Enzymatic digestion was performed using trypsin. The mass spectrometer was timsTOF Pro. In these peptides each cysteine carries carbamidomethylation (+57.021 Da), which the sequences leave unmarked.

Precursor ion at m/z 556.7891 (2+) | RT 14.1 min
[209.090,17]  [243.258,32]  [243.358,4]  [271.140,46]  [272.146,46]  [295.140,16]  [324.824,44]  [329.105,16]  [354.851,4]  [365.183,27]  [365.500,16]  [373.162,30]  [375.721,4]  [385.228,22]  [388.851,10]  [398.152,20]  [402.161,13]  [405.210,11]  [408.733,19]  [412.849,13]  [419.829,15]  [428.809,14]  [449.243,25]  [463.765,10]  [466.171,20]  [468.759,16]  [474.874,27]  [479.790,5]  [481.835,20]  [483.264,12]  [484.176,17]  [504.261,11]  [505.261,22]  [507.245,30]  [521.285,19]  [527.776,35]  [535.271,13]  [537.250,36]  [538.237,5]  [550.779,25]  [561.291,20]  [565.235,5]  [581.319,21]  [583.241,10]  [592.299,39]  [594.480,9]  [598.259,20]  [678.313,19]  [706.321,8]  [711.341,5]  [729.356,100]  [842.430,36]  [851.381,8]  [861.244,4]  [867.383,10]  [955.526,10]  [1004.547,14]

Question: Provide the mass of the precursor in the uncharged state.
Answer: Taking the proton mass 1.00728 off the m/z and then multiplying by 2 gives 1111.564 Da.

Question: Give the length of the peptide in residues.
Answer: 10 residues long.

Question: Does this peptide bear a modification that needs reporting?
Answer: Yes, record carbamylation on the N-terminus.

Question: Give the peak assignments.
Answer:
b2: 271.140
y7++: 365.183
b4-NH3: 504.261
b4: 521.285
y5: 535.271
y6: 592.299
y7-H2O: 711.341
y7: 729.356
y8: 842.430
b8: 867.383
y9: 955.526

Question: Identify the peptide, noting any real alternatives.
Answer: (+43.01)-NIIHGSDSVK
Reliability: 85%
Close rivals: something else 15%

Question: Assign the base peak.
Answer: The peak at m/z 729.356 is y7: the last 7 residues (HGSDSVK), charge 1+.

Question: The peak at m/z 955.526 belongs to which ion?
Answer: The ion observed at m/z 955.526 is y9. It represents the last 9 residues (IIHGSDSVK), charge 1+.